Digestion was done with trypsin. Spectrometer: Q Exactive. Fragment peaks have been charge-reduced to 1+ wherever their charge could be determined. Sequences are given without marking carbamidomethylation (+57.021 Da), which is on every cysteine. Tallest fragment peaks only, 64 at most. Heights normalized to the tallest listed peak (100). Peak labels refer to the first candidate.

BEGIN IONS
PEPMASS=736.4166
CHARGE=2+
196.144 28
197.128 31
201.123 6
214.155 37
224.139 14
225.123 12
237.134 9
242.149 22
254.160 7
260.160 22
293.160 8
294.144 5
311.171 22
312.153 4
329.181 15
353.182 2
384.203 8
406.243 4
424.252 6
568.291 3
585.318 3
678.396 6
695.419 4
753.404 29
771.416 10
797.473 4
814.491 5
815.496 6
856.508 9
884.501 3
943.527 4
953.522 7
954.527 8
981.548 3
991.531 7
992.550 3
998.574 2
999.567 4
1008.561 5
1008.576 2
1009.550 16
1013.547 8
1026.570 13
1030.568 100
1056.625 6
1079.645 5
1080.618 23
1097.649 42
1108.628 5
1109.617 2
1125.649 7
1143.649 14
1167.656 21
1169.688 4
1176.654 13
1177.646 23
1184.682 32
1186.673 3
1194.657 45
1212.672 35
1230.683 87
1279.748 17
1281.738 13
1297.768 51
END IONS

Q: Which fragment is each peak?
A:
ion	m/z
int. LS	201.123
a2	214.155
b2-H2O	224.139
b2-NH3	225.123
b2	242.149
int. PR	254.160
y2	260.160
b3-H2O	311.171
b3-NH3	312.153
b3	329.181
b4-H2O	424.252
b6-NH3	678.396
b6	695.419
a9	998.574
b9-H2O	1008.561
b9-NH3	1009.550
y9-NH3	1013.547
b9	1026.570
y9	1030.568
a10	1097.649
b10	1125.649
y10	1143.649
a11	1184.682
b11-H2O	1194.657
b11	1212.672
y11	1230.683

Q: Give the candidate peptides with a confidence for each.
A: QLSLPRFPSVSLQ, probability 0.99

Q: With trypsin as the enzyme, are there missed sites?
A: 1 missed: after R6.

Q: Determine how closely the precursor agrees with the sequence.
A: Compared with the calculated m/z (736.4170), the error amounts to -0.6 ppm.

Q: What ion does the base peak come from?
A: The peak at m/z 1030.568 is assigned to y9, which represents the last 9 residues (PRFPSVSLQ), charge 1+.